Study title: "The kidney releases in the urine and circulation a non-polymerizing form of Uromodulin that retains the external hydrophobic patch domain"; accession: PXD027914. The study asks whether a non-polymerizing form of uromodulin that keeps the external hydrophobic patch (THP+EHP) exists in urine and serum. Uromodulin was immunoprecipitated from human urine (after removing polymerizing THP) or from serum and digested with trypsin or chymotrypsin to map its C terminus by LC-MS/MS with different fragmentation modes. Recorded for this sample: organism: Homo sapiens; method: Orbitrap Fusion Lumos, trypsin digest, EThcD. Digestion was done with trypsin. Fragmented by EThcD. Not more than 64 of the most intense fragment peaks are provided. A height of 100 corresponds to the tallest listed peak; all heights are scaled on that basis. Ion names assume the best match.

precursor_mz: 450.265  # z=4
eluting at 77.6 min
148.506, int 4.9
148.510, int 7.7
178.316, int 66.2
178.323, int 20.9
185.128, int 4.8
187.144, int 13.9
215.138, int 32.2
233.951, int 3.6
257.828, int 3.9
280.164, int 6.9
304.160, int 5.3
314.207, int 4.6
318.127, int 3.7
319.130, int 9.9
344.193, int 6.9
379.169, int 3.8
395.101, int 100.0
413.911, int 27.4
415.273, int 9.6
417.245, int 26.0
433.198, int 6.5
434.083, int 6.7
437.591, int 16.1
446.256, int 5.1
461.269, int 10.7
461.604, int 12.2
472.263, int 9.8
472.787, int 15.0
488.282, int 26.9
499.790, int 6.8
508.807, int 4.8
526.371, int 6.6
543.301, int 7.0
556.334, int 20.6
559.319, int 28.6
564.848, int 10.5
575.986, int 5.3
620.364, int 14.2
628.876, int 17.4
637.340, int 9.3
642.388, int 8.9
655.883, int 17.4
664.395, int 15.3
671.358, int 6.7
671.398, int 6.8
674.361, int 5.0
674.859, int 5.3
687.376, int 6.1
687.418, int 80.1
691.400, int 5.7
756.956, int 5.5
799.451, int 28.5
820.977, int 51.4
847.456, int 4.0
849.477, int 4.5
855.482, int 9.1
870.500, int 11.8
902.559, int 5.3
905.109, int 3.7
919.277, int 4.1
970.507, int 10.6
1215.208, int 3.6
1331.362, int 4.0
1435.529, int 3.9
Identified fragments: 820.977 [c15^2]; 559.319 [y5]; 799.451 [z14^2]; 413.911 [b11^3]; 488.282 [y4]; 417.245 [y3]; 556.334 [b10^2]; 628.876 [c11^2]; 655.883 [b12^2]; 437.591 [b12^3]; 664.395 [c12^2]; 472.787 [c8^2]; 620.364 [b11^2]; 461.604 [b13^3 isotope]; 461.269 [b13^3]; 970.507 [z9]; 564.848 [c10^2]; 472.263 [z4]; 415.273 [c7^2]; 637.340 [z11^2]; 855.482 [z8]; 543.301 [z5]; 344.193 [y6^2]; 280.164 [y5^2]; 499.790 [b9^2]; 671.358 [z6]; 526.371 [c5]; 687.376 [y6]; 691.400 [b13^2]; 304.160 [y2]; 185.128 [b2]
Suggested sequence: LAKPVRFDALQAALER - 99%
Modifications: none; Monoisotopic mass: 1797.0261 Da; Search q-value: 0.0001; Neutral mass: 1797.031 Da; Order taken from the database: L1-A2, K3-V5, R6-F7